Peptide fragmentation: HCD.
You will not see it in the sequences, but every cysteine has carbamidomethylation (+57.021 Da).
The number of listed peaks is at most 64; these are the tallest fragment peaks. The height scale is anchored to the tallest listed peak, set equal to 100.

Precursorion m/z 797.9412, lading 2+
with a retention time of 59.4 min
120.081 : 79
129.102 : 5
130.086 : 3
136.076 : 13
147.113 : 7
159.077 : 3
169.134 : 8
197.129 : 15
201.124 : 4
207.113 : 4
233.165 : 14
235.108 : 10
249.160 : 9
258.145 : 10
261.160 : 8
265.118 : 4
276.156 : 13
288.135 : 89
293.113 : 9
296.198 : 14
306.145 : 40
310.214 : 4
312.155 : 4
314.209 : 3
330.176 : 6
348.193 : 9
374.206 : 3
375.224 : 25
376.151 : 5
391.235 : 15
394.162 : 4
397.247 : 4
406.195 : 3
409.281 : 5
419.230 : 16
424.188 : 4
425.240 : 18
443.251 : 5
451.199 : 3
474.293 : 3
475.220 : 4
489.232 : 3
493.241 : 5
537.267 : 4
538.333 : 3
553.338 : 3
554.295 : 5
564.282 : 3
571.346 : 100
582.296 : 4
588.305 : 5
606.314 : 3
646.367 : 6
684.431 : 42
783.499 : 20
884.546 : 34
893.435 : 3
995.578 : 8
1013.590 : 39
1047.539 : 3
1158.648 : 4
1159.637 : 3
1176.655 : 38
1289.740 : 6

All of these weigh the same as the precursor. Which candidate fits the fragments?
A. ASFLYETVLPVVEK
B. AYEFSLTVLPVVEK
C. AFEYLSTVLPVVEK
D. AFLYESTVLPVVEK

Answer: A

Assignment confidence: very strong, 99%
Assignments:
ion	m/z
y5	571.346
b3-18	288.135
immonium F	120.081
y6	684.431
b3	306.145
y9	1013.590
y10	1176.655
y8	884.546
y3	375.224
y7	783.499
internal PVVE	425.240
b4	419.230
a4	391.235
internal PV	197.129
internal PVV	296.198
internal FL-28	233.165
immonium Y	136.076
y2	276.156
y2-18	258.145
internal SF	235.108
internal SFL	348.193
internal YE	293.113
y9-18	995.578
internal FL	261.160
internal PV-28	169.134
y1	147.113
y11	1289.740
y1-18	129.102
internal VLPV	409.281
internal ETVL	443.251
internal YET-18	376.151
a5	554.295
internal YET	394.162
internal SF-28	207.113
y10-18	1158.648
b5	582.296
internal VLP	310.214
internal TV	201.124
internal YE-28	265.118
b8-18	893.435
y4	474.293
y5-18	553.338
b5-18	564.282
b2	159.077
y10-17	1159.637
internal TVL	314.209
y1-17	130.086
internal LYE	406.195